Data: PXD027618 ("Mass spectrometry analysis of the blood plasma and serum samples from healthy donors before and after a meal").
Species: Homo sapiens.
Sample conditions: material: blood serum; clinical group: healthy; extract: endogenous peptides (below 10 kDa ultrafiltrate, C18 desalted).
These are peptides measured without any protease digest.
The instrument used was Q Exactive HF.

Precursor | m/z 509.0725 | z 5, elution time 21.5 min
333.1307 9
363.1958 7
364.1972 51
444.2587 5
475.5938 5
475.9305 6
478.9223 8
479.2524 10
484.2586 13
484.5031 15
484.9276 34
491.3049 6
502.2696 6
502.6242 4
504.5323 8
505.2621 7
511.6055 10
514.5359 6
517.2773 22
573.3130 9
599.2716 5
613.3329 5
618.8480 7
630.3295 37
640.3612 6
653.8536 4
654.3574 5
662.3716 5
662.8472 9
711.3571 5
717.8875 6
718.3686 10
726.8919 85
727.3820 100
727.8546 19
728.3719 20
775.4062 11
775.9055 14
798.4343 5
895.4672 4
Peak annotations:
y7: 727.3820
b13++: 726.8919
y7++: 364.1972
y6: 630.3295
b13+++: 484.9276
b14+++: 517.2773
b14++ isotope: 775.9055
b14++: 775.4062
b13-NH3++: 718.3686
y5: 573.3130
b11++: 618.8480
b13-H2O++: 717.8875
y4: 502.2696
b12-NH3++ isotope: 654.3574
b12++: 662.3716
y8: 798.4343
b12-NH3++: 653.8536
y9: 895.4672
ID: KPKVNPFRPGDSEPPPAPGAQRAQ [strong, 90%]
Mods: none | Theoretical neutral mass: 2540.3248 Da | Residues whose order the peaks leave open: K1-D11, Q21-Q24